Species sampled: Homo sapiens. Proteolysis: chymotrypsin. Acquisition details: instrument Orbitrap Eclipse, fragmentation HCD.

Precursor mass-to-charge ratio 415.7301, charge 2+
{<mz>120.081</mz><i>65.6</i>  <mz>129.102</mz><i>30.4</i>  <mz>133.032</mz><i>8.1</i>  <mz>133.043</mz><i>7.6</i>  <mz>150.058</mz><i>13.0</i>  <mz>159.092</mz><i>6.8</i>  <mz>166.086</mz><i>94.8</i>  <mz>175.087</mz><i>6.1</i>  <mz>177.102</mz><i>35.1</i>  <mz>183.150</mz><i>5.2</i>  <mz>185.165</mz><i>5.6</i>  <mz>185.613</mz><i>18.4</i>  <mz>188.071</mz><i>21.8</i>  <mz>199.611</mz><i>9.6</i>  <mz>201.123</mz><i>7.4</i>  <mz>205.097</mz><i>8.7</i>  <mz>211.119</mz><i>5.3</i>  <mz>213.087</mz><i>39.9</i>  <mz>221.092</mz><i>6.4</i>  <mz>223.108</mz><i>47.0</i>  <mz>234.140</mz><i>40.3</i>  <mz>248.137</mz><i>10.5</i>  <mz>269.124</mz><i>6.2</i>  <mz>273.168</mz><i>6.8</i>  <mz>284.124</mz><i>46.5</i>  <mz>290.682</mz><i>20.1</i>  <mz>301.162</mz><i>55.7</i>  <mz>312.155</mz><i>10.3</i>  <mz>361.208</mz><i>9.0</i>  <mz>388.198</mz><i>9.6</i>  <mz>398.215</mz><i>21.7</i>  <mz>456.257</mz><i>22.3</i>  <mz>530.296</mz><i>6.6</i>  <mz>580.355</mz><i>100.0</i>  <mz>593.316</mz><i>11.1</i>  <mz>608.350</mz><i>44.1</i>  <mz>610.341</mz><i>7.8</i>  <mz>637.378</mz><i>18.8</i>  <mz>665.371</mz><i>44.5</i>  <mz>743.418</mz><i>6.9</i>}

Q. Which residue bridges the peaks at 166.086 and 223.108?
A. With a residue mass of 57.021, glycine (G) matches the gap of 57.022.

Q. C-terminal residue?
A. Phenylalanine, symbol F.

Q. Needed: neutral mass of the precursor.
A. Using (m/z − 1.00728) × 2, the mass is 829.446 Da.

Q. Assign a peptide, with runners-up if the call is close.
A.
- SGRPPLGF (prob. 99%)

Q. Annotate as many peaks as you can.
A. 120.081 -> F immonium | 166.086 -> y1 | 199.611 -> b4++ | 205.097 -> y2-H2O | 223.108 -> y2 | 248.137 -> b5++ | 273.168 -> a3 | 301.162 -> b3 | 398.215 -> b4 | 530.296 -> y5 | 580.355 -> a6 | 608.350 -> b6 | 637.378 -> a7 | 665.371 -> b7 | 743.418 -> y7

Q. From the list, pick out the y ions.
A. y1, y2, y5 and y7.

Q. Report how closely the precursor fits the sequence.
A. Compared with the calculated m/z (415.7296), the error amounts to +1.2 ppm.

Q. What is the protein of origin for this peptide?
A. Tripeptidyl-peptidase 1 (TPP1, O14773), residues 495 to 502.

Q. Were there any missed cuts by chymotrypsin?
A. 1 found, after L6.